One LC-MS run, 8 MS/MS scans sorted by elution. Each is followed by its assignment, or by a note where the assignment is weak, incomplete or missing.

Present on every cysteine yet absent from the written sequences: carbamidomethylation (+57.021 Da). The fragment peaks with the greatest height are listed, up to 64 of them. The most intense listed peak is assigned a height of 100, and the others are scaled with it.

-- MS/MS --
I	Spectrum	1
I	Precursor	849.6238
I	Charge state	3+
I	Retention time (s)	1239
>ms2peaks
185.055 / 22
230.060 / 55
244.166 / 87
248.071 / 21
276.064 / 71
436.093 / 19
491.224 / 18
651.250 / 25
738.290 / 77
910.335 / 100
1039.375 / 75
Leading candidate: CDCGTCKCDEGYEGDSCSCPK at M+2
Estimated confidence: 0.90
Calculated mass: 2543.8426 Da; Share of listed intensity explained: 86%; Precursor neutral mass: 2545.850 Da (M+2 peak); Stretches of unproven order: C1-D2, G4-Y12, G14-D15, S18-C19, P20-K21
Peak identities: 244.166 = y2+, 491.224 = y4+, 651.250 = y5+, 738.290 = y6+, 910.335 = y8+, 1039.375 = y9+, 276.064 = b2+, 436.093 = b3+, 248.071 = a2+

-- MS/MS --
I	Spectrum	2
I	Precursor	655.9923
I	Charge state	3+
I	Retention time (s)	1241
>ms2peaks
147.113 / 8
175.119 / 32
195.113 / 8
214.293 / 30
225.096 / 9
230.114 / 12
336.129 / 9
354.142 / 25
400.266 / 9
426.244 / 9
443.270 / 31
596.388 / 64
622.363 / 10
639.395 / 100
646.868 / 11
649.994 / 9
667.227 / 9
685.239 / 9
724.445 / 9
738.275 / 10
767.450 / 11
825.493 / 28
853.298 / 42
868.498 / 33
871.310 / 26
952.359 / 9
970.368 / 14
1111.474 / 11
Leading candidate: ESHSEDADVKTQPVPK(carb)R
Estimated confidence: 0.85
Calculated mass: 1964.9552 Da; Share of listed intensity explained: 70%; Precursor neutral mass: 1964.955 Da; Stretches of unproven order: E1-H3, S4-D6, A7-D8, P13-V14, P15-K16
Peak identities: 175.119 = y1+, 443.270 = y3+, 639.395 = y5+, 767.450 = y6+, 868.498 = y7+, 354.142 = b3+, 685.239 = b6+, 871.310 = b8+, 970.368 = b9+, 426.244 = y3-NH3+, 622.363 = y5-NH3+, 336.129 = b3-H2O+, 667.227 = b6-H2O+, 738.275 = b7-H2O+, 853.298 = b8-H2O+, 952.359 = b9-H2O+, 649.994 = precursor-H2O+++, 225.096 = internal-SH, 230.114 = internal-TQ

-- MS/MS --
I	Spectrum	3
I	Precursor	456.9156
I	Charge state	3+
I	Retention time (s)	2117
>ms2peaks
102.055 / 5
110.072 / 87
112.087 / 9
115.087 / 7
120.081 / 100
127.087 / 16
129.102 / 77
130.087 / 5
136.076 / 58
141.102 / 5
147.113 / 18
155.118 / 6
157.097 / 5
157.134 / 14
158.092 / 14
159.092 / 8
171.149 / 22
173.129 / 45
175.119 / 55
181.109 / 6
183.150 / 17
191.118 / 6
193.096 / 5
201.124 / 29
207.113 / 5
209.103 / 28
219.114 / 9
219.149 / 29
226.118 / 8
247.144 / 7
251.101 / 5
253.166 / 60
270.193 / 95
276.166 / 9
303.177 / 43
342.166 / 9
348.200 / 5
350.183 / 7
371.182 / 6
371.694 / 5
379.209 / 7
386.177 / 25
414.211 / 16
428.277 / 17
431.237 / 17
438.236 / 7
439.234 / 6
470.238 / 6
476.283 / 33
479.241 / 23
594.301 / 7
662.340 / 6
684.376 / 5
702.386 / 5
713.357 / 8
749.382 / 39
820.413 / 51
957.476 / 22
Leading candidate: LSPIHASADSITR at M+1
Estimated confidence: 0.99
Calculated mass: 1366.7205 Da; Share of listed intensity explained: 35%; Precursor neutral mass: 1367.725 Da (M+1 peak); Stretches of unproven order: L1-S2, P3-I4, A8-D9, S10-I11
Peak identities: 175.119 = y1+, 276.166 = y2+, 476.283 = y4+, 662.340 = y6+, 749.382 = y7+, 820.413 = y8+, 957.476 = y9+, 479.241 = y9++, 201.124 = b2+, 158.092 = y1-NH3+, 470.238 = y9-H2O++, 173.129 = a2+, 348.200 = internal-PIH, 110.072 = H immonium, 112.087 = R-NH3 immonium

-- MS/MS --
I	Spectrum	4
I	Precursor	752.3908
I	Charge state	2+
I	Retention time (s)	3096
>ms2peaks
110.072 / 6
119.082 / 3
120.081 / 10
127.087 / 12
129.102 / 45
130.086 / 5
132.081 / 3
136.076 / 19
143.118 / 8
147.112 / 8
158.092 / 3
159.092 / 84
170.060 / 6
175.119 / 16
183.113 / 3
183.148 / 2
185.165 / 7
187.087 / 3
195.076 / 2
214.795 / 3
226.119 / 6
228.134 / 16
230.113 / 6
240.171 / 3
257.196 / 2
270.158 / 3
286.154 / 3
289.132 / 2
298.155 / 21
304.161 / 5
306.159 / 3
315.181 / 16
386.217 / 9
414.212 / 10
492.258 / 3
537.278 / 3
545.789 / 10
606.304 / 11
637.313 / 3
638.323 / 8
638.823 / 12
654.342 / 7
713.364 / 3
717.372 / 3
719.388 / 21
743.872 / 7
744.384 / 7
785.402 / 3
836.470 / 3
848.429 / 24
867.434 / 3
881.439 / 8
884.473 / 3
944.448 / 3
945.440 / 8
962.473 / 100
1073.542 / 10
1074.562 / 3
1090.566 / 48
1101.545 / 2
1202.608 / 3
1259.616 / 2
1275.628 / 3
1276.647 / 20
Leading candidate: AGVWKNEVQSVMR
Estimated confidence: 0.75
Precursor neutral mass: 1502.767 Da
Peak identities: 175.119 = y1+, 306.159 = y2+, 492.258 = y4+, 719.388 = y6+, 848.429 = y7+, 962.473 = y8+, 1090.566 = y9+, 545.789 = y9++, 1276.647 = y10+, 638.823 = y10++, 228.134 = b3+, 414.212 = b4+, 785.402 = b7+, 884.473 = b8+, 158.092 = y1-NH3+, 289.132 = y2-NH3+, 944.448 = y8-H2O+, 945.440 = y8-NH3+, 1073.542 = y9-NH3+, 537.278 = y9-NH3++, 1259.616 = y10-NH3+, 867.434 = b8-NH3+, 386.217 = a4+, 743.872 = precursor-NH3++, 286.154 = internal-VW, 315.181 = internal-WK, 159.092 = W immonium

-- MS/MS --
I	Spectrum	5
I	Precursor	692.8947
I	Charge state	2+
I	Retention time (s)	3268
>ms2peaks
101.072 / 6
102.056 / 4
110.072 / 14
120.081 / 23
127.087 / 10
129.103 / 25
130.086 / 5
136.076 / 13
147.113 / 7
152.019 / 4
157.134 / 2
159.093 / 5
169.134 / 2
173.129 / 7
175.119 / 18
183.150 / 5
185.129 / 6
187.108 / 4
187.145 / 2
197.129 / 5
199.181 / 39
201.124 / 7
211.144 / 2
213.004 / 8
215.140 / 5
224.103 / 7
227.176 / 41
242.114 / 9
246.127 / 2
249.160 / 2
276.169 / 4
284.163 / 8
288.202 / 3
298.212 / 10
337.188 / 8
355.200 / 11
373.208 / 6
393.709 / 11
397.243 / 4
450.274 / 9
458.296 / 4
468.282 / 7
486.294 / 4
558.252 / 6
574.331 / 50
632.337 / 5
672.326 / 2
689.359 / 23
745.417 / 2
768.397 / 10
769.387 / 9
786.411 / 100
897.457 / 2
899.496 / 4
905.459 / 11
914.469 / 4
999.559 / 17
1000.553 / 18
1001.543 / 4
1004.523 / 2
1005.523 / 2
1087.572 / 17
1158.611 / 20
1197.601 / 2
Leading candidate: ILASTLPN(deam)GQTLR
Estimated confidence: 0.99
Calculated mass: 1383.7722 Da; Share of listed intensity explained: 60%; Precursor neutral mass: 1383.775 Da; Stretches of unproven order: S4-T5, G9-T11
Peak identities: 175.119 = y1+, 288.202 = y2+, 574.331 = y5+, 689.359 = y6+, 786.411 = y7+, 393.709 = y7++, 899.496 = y8+, 1087.572 = y10+, 1158.611 = y11+, 227.176 = b2+, 298.212 = b3+, 486.294 = b5+, 672.326 = y6-NH3+, 768.397 = y7-H2O+, 769.387 = y7-NH3+, 468.282 = b5-H2O+, 199.181 = a2+, 458.296 = a5+, 157.134 = internal-LA-CO, 183.150 = internal-LP-CO, 185.129 = internal-LA, 187.145 = internal-TL-CO, 197.129 = internal-TL-H2O, 211.144 = internal-LP, 215.140 = internal-TL, 373.208 = internal-LAST, 101.072 = Q immonium

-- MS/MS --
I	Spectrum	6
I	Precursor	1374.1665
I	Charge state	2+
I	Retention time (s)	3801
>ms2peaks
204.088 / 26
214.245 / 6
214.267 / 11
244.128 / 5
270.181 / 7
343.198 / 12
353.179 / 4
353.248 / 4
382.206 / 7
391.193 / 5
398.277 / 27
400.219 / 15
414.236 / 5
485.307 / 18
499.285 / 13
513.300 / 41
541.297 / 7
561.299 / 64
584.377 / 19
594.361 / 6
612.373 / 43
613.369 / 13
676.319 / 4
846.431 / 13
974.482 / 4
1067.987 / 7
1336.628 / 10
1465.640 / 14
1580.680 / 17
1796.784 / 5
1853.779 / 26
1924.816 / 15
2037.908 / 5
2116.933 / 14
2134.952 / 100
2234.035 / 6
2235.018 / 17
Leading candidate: TALVQVCTNISKCYLFHVSCMSK at M+1
Estimated confidence: 0.60
Precursor neutral mass: 2746.318 Da (M+1 peak)
Peak identities: 2134.952 = y17+, 1067.987 = y17++, 2234.035 = y18+, 513.300 = b5+, 612.373 = b6+, 2116.933 = y17-H2O+, 594.361 = b6-H2O+, 485.307 = a5+, 584.377 = a6+

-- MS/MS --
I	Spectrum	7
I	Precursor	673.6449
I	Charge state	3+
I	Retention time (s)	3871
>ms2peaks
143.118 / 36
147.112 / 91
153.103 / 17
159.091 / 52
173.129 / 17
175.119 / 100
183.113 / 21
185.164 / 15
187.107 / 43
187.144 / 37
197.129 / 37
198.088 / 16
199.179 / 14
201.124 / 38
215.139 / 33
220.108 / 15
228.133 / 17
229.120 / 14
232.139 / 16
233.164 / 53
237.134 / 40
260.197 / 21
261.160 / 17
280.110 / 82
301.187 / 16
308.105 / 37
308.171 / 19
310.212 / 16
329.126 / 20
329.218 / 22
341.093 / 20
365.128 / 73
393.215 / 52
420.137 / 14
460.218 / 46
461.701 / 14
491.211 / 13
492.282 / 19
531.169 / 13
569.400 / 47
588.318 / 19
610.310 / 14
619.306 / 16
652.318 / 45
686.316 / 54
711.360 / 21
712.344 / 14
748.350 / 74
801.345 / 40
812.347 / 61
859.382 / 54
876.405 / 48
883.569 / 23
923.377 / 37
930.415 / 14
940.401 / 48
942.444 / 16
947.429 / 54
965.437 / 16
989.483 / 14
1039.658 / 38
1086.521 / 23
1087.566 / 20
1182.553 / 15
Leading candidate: QSMKLDDFIQCCVM(ox)VK at M+1
Estimated confidence: 0.99
Calculated mass: 2016.9141 Da; Share of listed intensity explained: 37%; Precursor neutral mass: 2017.913 Da (M+1 peak); Stretches of unproven order: Q1-L5, D6-F8, M14-V15
Peak identities: 147.112 = y1+, 393.215 = y3+, 492.282 = y4+, 652.318 = y5+, 812.347 = y6+, 940.401 = y7+, 588.318 = b5+, 965.437 = b8+, 329.218 = y3-CH4SO+, 748.350 = y6-CH4SO+, 876.405 = y7-CH4SO+, 923.377 = y7-NH3+, 989.483 = y8-CH4SO+, 198.088 = b2-H2O+, 329.126 = b3-H2O+, 229.120 = b4-H2O++, 686.316 = b6-NH3+, 801.345 = b7-NH3+, 947.429 = b8-H2O+, 420.137 = internal-CCV, 491.211 = internal-LDDF

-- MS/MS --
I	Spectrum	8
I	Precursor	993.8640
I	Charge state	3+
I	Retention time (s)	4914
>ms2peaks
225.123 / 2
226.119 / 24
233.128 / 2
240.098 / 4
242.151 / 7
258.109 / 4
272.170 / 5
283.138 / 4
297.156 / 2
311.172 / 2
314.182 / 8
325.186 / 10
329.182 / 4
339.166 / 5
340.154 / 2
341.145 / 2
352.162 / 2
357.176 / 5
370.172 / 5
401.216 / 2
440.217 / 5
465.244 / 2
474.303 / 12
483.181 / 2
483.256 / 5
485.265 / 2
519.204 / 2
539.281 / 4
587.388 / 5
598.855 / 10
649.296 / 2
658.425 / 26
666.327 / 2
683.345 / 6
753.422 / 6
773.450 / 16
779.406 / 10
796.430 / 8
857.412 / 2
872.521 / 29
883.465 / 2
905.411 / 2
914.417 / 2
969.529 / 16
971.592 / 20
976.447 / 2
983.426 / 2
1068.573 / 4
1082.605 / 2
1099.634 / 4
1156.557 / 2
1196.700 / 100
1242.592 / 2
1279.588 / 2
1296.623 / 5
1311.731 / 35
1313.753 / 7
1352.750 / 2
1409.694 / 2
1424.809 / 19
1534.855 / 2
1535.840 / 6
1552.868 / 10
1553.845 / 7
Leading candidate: AAK(carb)SGPQISSEGASIQIDPQVVDAISLVR
Estimated confidence: 0.85
Calculated mass: 2978.5673 Da; Share of listed intensity explained: 82%; Precursor neutral mass: 2978.570 Da; Stretches of unproven order: A1-K3, G5-Q7, S10-G12, A13-I15, S26-R29
Peak identities: 474.303 = y4+, 587.388 = y5+, 658.425 = y6+, 773.450 = y7+, 872.521 = y8+, 971.592 = y9+, 1099.634 = y10+, 1196.700 = y11+, 598.855 = y11++, 1311.731 = y12+, 1424.809 = y13+, 1552.868 = y14+, 314.182 = b3+, 401.216 = b4+, 683.345 = b7+, 796.430 = b8+, 883.465 = b9+, 1156.557 = b12+, 1534.855 = y14-H2O+, 1535.840 = y14-NH3+, 297.156 = b3-NH3+, 666.327 = b7-NH3+, 779.406 = b8-NH3+, 1296.623 = b14-H2O+, 1409.694 = b15-H2O+, 226.119 = internal-PQ, 240.098 = internal-EGA-H2O, 242.151 = internal-QI, 258.109 = internal-EGA, 283.138 = internal-GPQ, 311.172 = internal-QIS-H2O, 325.186 = internal-PQV, 329.182 = internal-QIS, 341.145 = internal-DPQ, 357.176 = internal-QID, 370.172 = internal-SGPQ, 440.217 = internal-DPQV, 539.281 = internal-PQVVD

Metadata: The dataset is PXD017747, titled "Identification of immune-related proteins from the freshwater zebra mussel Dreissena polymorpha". Source organism: Dreissena polymorpha. Proteolytic enzyme: trypsin. For these measurements the instrument was Q Exactive HF.